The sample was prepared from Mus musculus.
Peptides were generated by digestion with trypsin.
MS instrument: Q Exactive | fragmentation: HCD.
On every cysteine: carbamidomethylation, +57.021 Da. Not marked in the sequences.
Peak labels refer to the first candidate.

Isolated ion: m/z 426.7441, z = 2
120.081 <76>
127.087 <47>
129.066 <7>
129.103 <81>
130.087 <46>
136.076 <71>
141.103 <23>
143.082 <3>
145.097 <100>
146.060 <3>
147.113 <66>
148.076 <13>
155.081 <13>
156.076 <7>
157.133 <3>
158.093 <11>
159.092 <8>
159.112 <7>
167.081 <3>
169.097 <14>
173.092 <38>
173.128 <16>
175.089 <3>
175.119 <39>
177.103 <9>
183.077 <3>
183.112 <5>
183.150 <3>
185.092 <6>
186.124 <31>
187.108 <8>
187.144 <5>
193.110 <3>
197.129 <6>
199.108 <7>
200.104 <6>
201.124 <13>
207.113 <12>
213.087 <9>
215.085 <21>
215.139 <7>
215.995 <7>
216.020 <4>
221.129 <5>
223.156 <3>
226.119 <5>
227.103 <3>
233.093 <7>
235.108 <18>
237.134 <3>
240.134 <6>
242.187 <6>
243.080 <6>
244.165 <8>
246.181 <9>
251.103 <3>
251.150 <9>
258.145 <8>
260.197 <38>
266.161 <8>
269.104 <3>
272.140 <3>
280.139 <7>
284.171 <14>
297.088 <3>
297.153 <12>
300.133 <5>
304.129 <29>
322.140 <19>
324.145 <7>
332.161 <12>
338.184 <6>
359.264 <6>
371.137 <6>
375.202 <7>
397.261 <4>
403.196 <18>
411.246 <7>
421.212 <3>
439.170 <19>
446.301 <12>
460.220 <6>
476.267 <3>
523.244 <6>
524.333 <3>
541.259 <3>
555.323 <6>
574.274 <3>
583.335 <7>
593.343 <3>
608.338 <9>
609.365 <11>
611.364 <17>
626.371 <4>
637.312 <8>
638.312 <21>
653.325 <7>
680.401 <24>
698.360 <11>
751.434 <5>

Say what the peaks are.
147.113	y1
260.197	y2
359.264	y3
446.301	y4
609.365	y5
680.401	y6
751.434	y7
173.092	b2
129.103	y1-H2O
130.087	y1-NH3
242.187	y2-H2O
215.139	y4-NH3(2+)
155.081	b2-H2O
226.119	b3-H2O
145.097	a2
304.129	AYS-H2O internal
322.140	AYS internal
136.076	immonium Y

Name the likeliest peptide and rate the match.
TAAYSVLK
ID confidence: 99%